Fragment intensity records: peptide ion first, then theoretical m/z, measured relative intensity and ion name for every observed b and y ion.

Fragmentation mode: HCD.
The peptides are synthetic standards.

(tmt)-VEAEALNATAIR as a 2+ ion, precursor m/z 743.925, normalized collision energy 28
175.12[80][y1+]  329.24[96][b1+]  359.24[12][y3+]  458.28[72][b2+]  529.32[24][b3+]  645.37[20][y6+]  658.36[48][b4+]  729.40[44][b5+]
758.45[16][y7+]  829.49[56][y8+]  842.48[28][b6+]  956.53[20][b7+]  958.53[28][y9+]  1027.56[20][b8+]  1029.57[56][y10+]  1128.61[20][b9+]
1158.61[100][y11+]  1199.65[28][b10+]  1312.73[20][b11+]

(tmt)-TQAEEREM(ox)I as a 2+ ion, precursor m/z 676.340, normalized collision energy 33
279.14[11][y2+]  331.22[43][b1+]  459.28[21][b2+]  472.75[46][b6++]  530.31[23][b3+]  537.27[35][b7++]  564.28[19][y4+]  610.79[42][b8++]
659.36[100][b4+]  693.32[49][y5+]  788.40[46][b5+]  822.37[8][y6+]  893.40[11][y7+]  1021.46[12][y8+]

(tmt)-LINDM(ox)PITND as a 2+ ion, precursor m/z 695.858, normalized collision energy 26
248.09[10][y2+]  343.25[1][b1+]  349.14[17][y3+]  456.34[4][b2+]  559.27[17][y5+]  570.38[3][b3+]  685.41[19][b4+]  832.44[100][b5+]
929.50[2][b6+]  1042.58[40][b7+]  1143.63[14][b8+]

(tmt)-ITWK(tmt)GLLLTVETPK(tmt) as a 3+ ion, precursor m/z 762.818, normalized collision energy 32
237.17[5][y2++]  343.25[21][b1+]  376.28[13][y1+]  444.30[5][b2+]  473.33[100][y2+]  494.32[10][b4++]  522.83[5][b5++]  574.38[33][y3+]
579.38[41][b6++]  635.92[74][b7++]  692.46[82][b8++]  703.42[54][y4+]  742.98[77][b9++]  792.52[41][b10++]  802.49[31][y5+]  829.04[5][y11++]
857.04[59][b11++]  903.53[44][y6+]  907.56[54][b12++]  922.08[5][y12++]  972.60[31][y13++]  1016.62[26][y7+]  1044.66[3][b5+]  1129.70[13][y8+]
1270.83[5][b7+]  1299.81[5][y10+]  1383.91[5][b8+]

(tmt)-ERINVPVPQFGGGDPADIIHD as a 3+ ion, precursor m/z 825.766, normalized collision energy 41
258.16[4][b2++]  271.10[100][y2+]  314.70[1][b3++]  359.21[3][b1+]  371.72[16][b4++]  384.19[13][y3+]  421.26[12][b5++]  469.78[52][b6++]
497.27[3][y4+]  515.31[7][b2+]  519.32[28][b7++]  567.85[5][b8++]  612.30[2][y5+]  628.40[2][b3+]  631.87[20][b9++]  705.41[3][b10++]
733.92[2][b11++]  742.44[15][b4+]  762.43[2][b12++]  780.39[10][y7+]  790.94[1][b13++]  841.51[15][b5+]  848.45[19][b14++]  938.56[7][b6+]
990.01[4][b17++]  1037.63[26][b7+]  1213.55[1][y12+]  1262.74[3][b9+]  1466.83[1][b11+]  1695.90[1][b14+]